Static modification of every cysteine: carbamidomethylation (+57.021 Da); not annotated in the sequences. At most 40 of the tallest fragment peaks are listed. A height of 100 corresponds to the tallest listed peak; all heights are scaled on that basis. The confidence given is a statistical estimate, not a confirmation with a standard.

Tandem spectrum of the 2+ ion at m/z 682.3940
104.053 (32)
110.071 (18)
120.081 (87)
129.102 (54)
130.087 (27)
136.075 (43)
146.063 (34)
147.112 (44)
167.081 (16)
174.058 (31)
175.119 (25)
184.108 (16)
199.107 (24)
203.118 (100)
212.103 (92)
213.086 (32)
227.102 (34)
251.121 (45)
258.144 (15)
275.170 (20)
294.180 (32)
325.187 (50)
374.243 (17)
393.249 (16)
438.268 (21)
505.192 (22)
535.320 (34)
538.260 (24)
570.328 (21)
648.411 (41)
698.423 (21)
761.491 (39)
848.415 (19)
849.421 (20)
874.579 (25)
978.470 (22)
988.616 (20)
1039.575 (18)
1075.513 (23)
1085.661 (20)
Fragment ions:
y1 +K 147.112
y2 +Q 275.170
y4 +FI 535.320
y5 +L 648.411
y6 +I 761.491
y7 +I 874.579
y8 +N 988.616
y9 +P 1085.661
y1-H2O 129.102
y1-NH3 130.087
y2-NH3 258.144
a2 251.121
int(PNI) 325.187
int(ILF) 374.243
int(PNII) 438.268
int(PNIILF) 698.423
imm. M 104.053
imm. F 120.081
Potential peptides:
1) FMPNIILFIQK (firm, 99%)
Modifications: none; Formula: C67H106N14O14S; Share of listed intensity explained: 47%; Protein match: Myosin ID (DPMN_061933, A0A9D4HHM2); Protein positions: 702-712; Species: Dreissena polymorpha; Precursor neutral mass: 1362.773 Da; Order taken from the database: F1-M2, F8-I9

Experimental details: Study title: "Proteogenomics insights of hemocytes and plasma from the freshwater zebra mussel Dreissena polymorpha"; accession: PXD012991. The sample originates from Dreissena polymorpha. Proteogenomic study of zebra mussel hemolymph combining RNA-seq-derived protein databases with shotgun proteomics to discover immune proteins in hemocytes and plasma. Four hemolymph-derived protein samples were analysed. Enzyme: trypsin. Spectra from Q Exactive.